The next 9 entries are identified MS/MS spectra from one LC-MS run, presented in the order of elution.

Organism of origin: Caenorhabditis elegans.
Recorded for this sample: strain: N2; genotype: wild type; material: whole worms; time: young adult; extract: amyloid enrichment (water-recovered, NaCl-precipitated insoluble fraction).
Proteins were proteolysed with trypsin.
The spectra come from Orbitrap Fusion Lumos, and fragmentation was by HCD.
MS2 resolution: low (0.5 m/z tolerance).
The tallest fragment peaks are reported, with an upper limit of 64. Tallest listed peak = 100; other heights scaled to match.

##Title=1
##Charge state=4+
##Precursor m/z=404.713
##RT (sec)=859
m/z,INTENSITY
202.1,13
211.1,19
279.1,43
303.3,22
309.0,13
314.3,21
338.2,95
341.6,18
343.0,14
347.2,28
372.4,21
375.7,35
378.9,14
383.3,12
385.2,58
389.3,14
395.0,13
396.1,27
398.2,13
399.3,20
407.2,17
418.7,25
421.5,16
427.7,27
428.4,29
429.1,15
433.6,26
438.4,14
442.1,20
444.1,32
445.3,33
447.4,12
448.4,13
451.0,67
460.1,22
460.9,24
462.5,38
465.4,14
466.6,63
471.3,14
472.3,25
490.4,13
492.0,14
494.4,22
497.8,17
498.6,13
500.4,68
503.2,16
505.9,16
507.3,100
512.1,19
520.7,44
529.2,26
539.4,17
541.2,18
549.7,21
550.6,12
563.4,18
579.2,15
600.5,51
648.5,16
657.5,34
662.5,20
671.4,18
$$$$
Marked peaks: y4 (529.2), y7^2 (451.0), y8^2 (507.3), y9^2 (600.5), y2 or b3 (303.3)
Likeliest peptide: TSNNWLSRKPEQR
Confidence: 99%
Mods: none; Bonds covered: 4 of 12; Protein match: Alternative N-terminal open reading frame of ZYX-1 (azyx-1, A0A9J5HVW4)

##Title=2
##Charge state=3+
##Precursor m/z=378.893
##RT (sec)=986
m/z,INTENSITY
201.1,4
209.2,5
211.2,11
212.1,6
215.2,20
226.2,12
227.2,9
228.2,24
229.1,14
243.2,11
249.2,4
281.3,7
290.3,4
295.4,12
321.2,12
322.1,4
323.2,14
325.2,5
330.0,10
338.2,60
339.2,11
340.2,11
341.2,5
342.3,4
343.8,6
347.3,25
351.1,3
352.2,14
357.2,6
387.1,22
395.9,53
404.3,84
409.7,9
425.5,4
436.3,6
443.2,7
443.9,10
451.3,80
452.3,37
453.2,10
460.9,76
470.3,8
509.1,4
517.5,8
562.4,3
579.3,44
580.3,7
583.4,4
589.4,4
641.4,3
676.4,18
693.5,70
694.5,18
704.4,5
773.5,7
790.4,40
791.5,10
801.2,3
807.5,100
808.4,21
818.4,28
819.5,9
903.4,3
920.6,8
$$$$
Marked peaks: y2 (338.2), y3 (451.3), y4 (579.3), y4^2 (290.3), y5 (693.5), y5^2 (347.3), y6 (807.5), y6^2 (404.3), y7 (920.6), y7^2 (460.9), y8^2 (517.5), b2 (215.2), y2-NH3 (321.2), y5-NH3 (676.4), y4+i (580.3), y5+i (694.5), y6+i (808.4)
Likeliest peptide: TIINNKIYR
Confidence: 99%
Mods: none; Bonds covered: 7 of 8; Protein match: Large ribosomal subunit protein uL3 (rpl-3, P50880)

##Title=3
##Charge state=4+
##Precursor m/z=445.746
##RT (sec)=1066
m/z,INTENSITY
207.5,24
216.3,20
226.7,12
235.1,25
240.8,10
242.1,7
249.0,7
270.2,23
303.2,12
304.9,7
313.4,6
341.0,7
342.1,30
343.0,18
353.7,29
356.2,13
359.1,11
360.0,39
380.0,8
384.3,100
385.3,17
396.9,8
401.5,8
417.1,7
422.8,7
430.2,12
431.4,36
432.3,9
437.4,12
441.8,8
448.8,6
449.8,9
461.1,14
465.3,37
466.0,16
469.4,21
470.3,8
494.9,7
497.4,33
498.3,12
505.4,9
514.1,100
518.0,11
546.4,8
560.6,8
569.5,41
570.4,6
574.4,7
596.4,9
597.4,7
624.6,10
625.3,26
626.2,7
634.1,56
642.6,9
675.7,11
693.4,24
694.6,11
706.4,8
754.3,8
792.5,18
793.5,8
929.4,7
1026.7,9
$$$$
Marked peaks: y2 (303.2), y3 (431.4), y3^2 (216.3), y4 (546.4), y5 (693.4), y6 (792.5), y6^2 (396.9), y7 (929.4), y7^2 (465.3), y8 (1026.7), y8^2 (514.1), y10^2 (642.6), b2 (270.2), b3 (384.3), b4 (497.4), b5 (625.3), b5^2 (313.4), b6 (754.3), b8^2 (494.9), b11^2 (675.7), y9-H2O^2 (569.5), a2 (242.1), a4 (469.4), b3+i (385.3), y3+i (432.3), b4+i (498.3), b5+i (626.2), y5+i (694.6), y6+i (793.5)
Likeliest peptide: RLNLQEPHVFDQRK
Confidence: 99%
Mods: none; Bonds covered: 11 of 13; Protein match: Cytochrome b-c1 complex subunit 7 (CELE_T02H6.11, Q9N5E4)

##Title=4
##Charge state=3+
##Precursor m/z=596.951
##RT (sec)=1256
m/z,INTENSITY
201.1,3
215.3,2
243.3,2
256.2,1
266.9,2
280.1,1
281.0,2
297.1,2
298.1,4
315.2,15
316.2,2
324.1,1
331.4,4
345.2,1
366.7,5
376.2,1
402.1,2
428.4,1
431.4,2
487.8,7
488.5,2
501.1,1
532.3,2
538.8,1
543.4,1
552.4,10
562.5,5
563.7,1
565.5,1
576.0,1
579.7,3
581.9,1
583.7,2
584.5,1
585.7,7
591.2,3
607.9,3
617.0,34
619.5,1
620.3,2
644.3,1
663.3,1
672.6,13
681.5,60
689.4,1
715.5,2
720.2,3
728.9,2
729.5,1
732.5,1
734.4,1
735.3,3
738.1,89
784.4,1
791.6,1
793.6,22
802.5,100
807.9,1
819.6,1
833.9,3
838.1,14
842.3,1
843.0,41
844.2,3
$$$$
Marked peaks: y4 (532.3), y5^2 (331.4), y6^2 (366.7), y8^2 (487.8), y9^2 (552.4), y10^2 (617.0), y11^2 (681.5), y12^2 (738.1), y13^2 (802.5), y14^2 (838.1), b3 (315.2), y10-H2O^2 (607.9), y11-H2O^2 (672.6), y13-H2O^2 (793.6), b3-NH3 (298.1), parent-H2O^3 (591.2)
Likeliest peptide: NAELEEELEAERNSR
Confidence: 99%
Mods: none; Bonds covered: 10 of 14; Protein match: Myosin-3 (myo-3, P12844)

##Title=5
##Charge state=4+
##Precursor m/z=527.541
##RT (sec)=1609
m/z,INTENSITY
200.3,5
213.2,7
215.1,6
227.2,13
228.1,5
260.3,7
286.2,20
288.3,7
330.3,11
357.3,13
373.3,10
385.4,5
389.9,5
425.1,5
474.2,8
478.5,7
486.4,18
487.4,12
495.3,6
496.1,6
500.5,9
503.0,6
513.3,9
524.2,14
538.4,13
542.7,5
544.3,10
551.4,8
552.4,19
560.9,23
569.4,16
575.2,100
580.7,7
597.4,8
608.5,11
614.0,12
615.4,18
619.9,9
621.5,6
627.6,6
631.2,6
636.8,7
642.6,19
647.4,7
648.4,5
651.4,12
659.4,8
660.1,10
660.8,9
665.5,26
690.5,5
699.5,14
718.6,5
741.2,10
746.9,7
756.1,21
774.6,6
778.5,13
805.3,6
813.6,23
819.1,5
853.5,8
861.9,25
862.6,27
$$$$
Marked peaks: y2 (260.3), y3 (373.3), y4 (486.4), y5 (615.4), y6 (778.5), y8^2 (503.0), b3 (357.3), b4 (513.3), b9^2 (552.4), b11^2 (665.5), b12^2 (746.9), y5-H2O (597.4), b4-H2O (495.3)
Likeliest peptide: NIEREYKGIPEYELLIK
Confidence: 99%
Mods: none; Bonds covered: 8 of 16

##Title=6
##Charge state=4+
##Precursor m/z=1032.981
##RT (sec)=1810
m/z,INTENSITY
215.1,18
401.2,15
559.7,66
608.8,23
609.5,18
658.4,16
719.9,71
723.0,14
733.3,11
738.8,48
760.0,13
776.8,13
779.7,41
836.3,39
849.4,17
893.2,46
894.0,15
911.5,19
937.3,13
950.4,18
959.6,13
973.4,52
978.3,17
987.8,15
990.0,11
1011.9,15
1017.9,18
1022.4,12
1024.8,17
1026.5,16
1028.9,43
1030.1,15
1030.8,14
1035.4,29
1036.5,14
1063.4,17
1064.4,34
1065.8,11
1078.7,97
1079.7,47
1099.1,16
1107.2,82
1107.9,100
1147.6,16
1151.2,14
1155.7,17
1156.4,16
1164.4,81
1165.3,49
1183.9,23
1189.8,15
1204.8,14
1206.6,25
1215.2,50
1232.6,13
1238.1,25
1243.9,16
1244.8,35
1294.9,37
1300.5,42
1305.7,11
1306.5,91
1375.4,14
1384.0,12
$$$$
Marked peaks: y11^2 (608.8), y12^2 (658.4), y14^2 (779.7), y15^2 (836.3), y16^2 (893.2), y17^2 (973.4), y19^2 (1078.7), y20^2 (1107.2), y20^3 (738.8), y21^3 (776.8), y23^2 (1294.9), y30^3 (1151.2), y32^3 (1243.9), y33^3 (1305.7), b2 (215.1), b3 (401.2), b7 (950.4), b8 (1063.4), b16^2 (987.8), b9-NH3 (1147.6), y21^2 or b9 (1164.4)
Likeliest peptide: TLWYDRDITGC(cam)C(cam)C(cam)TNGPNC(cam)NLNQVVPRPPINNPGR
Confidence: 99%
Mods: carbamidomethylation on C11, carbamidomethylation on C12, carbamidomethylation on C13 and carbamidomethylation on C19; Bonds covered: 15 of 34

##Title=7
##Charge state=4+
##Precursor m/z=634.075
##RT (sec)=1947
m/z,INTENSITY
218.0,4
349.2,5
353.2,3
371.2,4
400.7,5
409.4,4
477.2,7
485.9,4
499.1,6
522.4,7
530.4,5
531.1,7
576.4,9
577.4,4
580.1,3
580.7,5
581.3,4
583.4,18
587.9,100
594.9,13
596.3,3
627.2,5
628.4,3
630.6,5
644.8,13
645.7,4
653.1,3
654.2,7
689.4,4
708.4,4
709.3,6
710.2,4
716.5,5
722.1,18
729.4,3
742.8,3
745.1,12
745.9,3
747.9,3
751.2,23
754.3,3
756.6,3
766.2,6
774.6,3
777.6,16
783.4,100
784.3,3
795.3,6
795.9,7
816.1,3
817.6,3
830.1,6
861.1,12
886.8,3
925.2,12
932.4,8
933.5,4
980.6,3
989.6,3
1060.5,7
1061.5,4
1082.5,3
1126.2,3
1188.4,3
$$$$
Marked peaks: y2 (218.0), y3 (349.2), y4 (477.2), y5 (576.4), y6 (689.4), y8 (932.4), y9 (1060.5), y11^2 (644.8), y13^2 (745.1), y15^2 (861.1), y16^2 (925.2), y18^3 (722.1), y19^3 (751.2), y20^3 (783.4), b4 (371.2), b4-H2O (353.2), y5+i (577.4), y8+i (933.5), y9+i (1061.5)
Likeliest peptide: SVPSWQKMTAEEVQDQIVKMAK
Confidence: 99%
Mods: none; Bonds covered: 14 of 21; Protein match: Small ribosomal subunit protein uS15 (rps-13, P51404)

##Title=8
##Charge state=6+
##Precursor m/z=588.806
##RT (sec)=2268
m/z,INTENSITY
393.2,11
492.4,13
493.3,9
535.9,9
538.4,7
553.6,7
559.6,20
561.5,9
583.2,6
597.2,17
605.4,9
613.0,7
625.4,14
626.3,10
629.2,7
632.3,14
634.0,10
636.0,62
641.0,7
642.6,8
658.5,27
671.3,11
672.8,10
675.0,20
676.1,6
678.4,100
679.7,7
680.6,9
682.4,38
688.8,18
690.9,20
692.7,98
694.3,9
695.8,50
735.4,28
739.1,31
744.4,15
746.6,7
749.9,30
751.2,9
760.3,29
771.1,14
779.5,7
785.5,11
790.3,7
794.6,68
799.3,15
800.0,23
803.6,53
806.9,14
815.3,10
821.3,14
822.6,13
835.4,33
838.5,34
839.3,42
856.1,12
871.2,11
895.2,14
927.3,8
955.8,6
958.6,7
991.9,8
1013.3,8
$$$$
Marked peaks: y3 (393.2), y5 (605.4), y7 (821.3), y8 (958.6), y9^2 (561.5), y10^2 (625.4), y14^2 (838.5), y15^2 (895.2), y15^3 (597.2), y17^3 (678.4), b8 (751.2), b12^2 (641.0), b17^2 (927.3), y4 or b5 (492.4)
Likeliest peptide: AAVIHGSDLREMSEDQLAEIIKYHSEIVFAR
Confidence: 99%
Mods: none; Bonds covered: 11 of 30; Protein match: Sodium/potassium-transporting ATPase subunit alpha (eat-6, Q27461)

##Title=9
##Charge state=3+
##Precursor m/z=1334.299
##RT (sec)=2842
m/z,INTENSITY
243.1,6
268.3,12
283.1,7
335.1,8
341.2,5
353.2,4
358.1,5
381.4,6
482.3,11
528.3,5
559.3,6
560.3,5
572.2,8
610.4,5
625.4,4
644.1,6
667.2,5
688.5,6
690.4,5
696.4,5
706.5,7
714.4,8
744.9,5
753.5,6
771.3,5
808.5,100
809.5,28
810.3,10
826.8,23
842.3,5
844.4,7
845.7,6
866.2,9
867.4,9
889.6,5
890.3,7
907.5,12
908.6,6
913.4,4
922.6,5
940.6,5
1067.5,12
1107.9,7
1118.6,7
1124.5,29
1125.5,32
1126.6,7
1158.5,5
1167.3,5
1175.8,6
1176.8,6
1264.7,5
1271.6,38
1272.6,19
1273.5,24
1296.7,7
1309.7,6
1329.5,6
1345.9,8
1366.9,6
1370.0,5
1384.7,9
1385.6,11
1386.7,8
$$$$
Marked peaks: y2 (335.1), y3 (482.3), y4 (610.4), y6 (808.5), y7 (907.5), y8 (1067.5), y9 (1124.5), y10 (1271.6), y11 (1384.7), y14^2 (826.8), b6 (559.3), b7 (706.5), b8 (866.2), b13^2 (690.4), b18^2 (940.6), b22^2 (1175.8), b24^2 (1273.5), y6+i (809.5), y7+i (908.6), y10+i (1272.6)
Likeliest peptide: ATGSEIFC(cam)PGKC(cam)ASIQATLNQDPVAIFGC(cam)VPTQFC(cam)R
Confidence: 90%
Mods: carbamidomethylation on C8, carbamidomethylation on C12, carbamidomethylation on C29 and carbamidomethylation on C35; Bonds covered: 16 of 35